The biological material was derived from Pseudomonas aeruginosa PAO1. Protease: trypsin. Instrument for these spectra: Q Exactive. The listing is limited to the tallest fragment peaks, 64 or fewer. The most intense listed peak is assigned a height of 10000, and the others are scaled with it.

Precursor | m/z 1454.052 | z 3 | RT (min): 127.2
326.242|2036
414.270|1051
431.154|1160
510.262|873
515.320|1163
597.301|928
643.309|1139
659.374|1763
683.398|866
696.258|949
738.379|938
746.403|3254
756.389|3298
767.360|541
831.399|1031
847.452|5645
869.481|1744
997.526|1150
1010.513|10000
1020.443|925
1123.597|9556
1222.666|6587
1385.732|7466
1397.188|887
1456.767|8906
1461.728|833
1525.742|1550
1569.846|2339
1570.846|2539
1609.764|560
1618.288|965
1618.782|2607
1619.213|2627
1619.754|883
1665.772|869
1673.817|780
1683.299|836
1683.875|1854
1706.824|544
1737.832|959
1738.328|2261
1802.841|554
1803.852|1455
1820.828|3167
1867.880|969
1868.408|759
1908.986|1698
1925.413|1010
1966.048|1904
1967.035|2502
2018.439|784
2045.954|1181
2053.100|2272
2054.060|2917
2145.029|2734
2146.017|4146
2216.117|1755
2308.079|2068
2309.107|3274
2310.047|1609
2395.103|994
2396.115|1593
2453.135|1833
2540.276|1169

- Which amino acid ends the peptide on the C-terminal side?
  K, that is, lysine.

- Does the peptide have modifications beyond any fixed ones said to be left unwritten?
  No modifications to list.

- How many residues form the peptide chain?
  40 residues long.

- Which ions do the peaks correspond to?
  414.270: y4; 515.320: y5; 659.374: y7; 746.403: y8; 847.452: y9; 1010.513: y10; 1123.597: y11; 1222.666: y12; 1385.732: y13; 1456.767: y14; 1569.846: y15; 1683.875: y16; 1908.986: y18; 1966.048: y19; 2216.117: y21; 2540.276: y24; 1618.288: y31²⁺; 326.242: b3; 756.389: b6; 869.481: b7; 997.526: b8; 1820.828: b16; 2045.954: b18; 2145.029: b19; 2308.079: b20; 2395.103: b21; 1609.764: y31-NH3²⁺; 1673.817: y32-NH3²⁺; 1737.832: y33-NH3²⁺; 738.379: b6-H2O; 1802.841: b16-H2O; 431.154: int WDE; 1570.846: y15 13C; 1618.782: y31²⁺ 13C; 1738.328: y33-NH3²⁺ 13C; 2146.017: b19 13C; 2396.115: b21 13C

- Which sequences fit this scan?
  {"LLVWDEIQQGEGAEHDPQVYSGPQNLAYVIYTSGSTGLPK": "99%"}

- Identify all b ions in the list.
  b3, b6, b7, b8, b16, b18, b19, b20 and b21.

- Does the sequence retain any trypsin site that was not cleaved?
  Count: 0.

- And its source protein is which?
  PvdL (pvdL, Q9I157), residues 3839 to 3878.